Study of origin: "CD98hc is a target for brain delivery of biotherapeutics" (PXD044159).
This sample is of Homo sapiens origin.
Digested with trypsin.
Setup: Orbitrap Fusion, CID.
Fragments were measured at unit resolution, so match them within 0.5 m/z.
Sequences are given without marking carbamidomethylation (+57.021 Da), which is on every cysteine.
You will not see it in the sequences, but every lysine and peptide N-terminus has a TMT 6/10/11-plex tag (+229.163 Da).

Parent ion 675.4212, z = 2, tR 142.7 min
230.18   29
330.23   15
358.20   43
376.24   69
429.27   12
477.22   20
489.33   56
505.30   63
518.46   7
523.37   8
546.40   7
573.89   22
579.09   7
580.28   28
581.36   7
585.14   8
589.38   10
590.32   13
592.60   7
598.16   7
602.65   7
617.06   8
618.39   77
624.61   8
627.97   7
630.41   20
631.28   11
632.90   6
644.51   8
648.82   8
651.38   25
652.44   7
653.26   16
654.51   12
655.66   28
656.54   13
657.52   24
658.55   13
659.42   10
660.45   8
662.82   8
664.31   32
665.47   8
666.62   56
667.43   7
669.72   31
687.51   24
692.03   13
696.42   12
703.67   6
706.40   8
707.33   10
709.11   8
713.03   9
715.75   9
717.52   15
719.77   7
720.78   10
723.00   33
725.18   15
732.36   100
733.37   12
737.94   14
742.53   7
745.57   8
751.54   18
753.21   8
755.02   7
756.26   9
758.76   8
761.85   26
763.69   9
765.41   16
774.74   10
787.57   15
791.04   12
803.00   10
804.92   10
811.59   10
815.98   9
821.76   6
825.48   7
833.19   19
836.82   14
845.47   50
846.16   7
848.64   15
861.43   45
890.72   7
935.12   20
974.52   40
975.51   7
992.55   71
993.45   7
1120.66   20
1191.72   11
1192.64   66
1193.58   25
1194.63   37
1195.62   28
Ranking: {"QFLGWLK": 0.85}
Mods: only the fixed ones | Mass error: +0.4 ppm | Backbone bonds with an ion: 5 of 6 | From protein: Cytokine receptor-like factor 1 (CRLF1, O75462) | Location: 369-375 | Taxon: Homo sapiens
Peak identities: a1+ = 330.23, b1+ = 358.20, y1+ = 376.24, a2+ = 477.22, y2+ = 489.33, b2+ = 505.30, a3+ = 590.32, b3+ = 618.39, precursor-H2O++ = 666.62, y4+ = 732.36, y4+ M+1 = 733.37, y5+ = 845.47, b5+ = 861.43, b6+ = 974.52, y6+ = 992.55, y6+ M+1 = 993.45